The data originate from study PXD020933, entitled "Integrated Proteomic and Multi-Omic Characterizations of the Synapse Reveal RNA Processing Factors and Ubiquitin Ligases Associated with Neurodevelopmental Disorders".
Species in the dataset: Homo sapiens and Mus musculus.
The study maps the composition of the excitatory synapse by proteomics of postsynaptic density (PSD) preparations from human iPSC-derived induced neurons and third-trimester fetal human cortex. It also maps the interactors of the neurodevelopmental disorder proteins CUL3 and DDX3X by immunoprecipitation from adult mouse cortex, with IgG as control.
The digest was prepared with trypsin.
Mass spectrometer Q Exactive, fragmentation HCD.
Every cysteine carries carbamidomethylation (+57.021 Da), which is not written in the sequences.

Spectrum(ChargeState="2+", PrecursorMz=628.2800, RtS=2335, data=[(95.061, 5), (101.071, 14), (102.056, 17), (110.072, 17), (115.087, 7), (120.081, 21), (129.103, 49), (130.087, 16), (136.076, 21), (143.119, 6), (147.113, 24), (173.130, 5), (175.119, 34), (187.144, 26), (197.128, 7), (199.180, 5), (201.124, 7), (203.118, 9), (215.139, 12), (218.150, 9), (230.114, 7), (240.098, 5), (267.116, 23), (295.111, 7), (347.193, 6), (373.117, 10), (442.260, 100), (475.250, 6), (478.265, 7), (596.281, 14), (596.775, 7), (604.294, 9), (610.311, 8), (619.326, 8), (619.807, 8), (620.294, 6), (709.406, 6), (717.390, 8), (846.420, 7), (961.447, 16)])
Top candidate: M[Oxidation]FDELEQEAK
Conf.: confident
Modifications: oxidation on M1; Error: +1.3 ppm; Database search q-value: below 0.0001; Source protein: Ankyrin-2 (ANK2, Q01484); Protein positions: 2597-2606; Order not fixed by the main ion series: M1-F2, E4-L5
Identified fragments: y1-H2O at 129.103, y1 at 147.113, a2 at 267.116, immonium F at 120.081, immonium E at 102.056, y8 at 961.447, y1-NH3 at 130.087, precursor-CH4SO²⁺ at 596.281, immonium Q at 101.071, y5 at 604.294, y2 at 218.150, y7 at 846.420, b2 at 295.111, y2-NH3 at 201.124, y3 at 347.193, y4 at 475.250